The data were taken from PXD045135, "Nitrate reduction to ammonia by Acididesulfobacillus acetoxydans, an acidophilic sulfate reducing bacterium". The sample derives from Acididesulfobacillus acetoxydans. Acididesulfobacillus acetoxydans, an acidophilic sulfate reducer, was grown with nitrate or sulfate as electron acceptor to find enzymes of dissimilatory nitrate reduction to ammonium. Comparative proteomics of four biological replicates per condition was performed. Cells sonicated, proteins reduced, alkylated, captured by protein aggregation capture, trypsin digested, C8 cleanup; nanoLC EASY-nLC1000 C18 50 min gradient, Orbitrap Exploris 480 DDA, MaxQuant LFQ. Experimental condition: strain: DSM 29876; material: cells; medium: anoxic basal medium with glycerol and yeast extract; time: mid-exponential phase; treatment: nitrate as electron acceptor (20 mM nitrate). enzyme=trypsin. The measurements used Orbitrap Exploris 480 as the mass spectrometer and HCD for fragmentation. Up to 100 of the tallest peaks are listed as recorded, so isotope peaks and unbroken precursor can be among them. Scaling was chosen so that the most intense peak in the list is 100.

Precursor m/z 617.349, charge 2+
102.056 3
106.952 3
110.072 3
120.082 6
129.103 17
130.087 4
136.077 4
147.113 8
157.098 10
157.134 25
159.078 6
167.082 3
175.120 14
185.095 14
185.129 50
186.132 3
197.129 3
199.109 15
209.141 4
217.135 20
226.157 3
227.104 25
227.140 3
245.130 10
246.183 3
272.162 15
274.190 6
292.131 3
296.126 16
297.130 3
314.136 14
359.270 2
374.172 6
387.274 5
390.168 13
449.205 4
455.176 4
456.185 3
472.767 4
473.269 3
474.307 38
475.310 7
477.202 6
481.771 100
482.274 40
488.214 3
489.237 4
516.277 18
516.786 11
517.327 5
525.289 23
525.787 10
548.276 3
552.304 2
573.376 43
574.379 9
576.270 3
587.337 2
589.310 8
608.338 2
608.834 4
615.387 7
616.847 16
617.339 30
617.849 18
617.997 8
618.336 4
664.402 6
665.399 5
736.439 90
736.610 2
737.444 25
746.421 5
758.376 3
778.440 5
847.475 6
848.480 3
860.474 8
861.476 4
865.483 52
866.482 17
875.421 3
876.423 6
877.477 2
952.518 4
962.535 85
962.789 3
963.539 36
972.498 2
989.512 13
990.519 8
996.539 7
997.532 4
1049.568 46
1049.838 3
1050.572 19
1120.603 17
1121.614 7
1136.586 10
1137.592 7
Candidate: LASPEYVSIVR - firm
Calculated mass: 1232.6765 Da; Bonds covered: 10 of 10; Neutral mass: 1232.683 Da; Order not shown by the fragments: none
Identified fragments:
175.12 y1
274.19 y2
387.27 y3
474.31 y4
573.38 y5
736.44 y6
865.48 y7
962.54 y8
481.77 y8^2
1049.57 y9
525.29 y9^2
1120.60 y10
185.13 b2
272.16 b3
847.48 y7-H2O
472.77 y8-H2O^2
516.28 y9-H2O^2
157.13 a2
608.34 prec-H2O^2
608.83 prec-NH3^2
157.10 internal-SP-CO
159.08 internal-AS
167.08 internal-SP-H2O
185.10 internal-SP
199.11 internal-PE-CO
227.10 internal-PE
296.13 internal-SPE-H2O
314.14 internal-SPE
390.17 internal-PEY
477.20 internal-SPEY
489.24 internal-PEYV
576.27 internal-PEYVS
102.06 imm(E)
136.08 imm(Y)
186.13 b2 isotope
297.13 internal-SPE-H2O isotope
473.27 y8-H2O^2 isotope
475.31 y4 isotope
482.27 y8^2 isotope
525.79 y9^2 isotope
574.38 y5 isotope
737.44 y6 isotope
848.48 y7-H2O isotope
866.48 y7 isotope
963.54 y8 isotope
1050.57 y9 isotope
1121.61 y10 isotope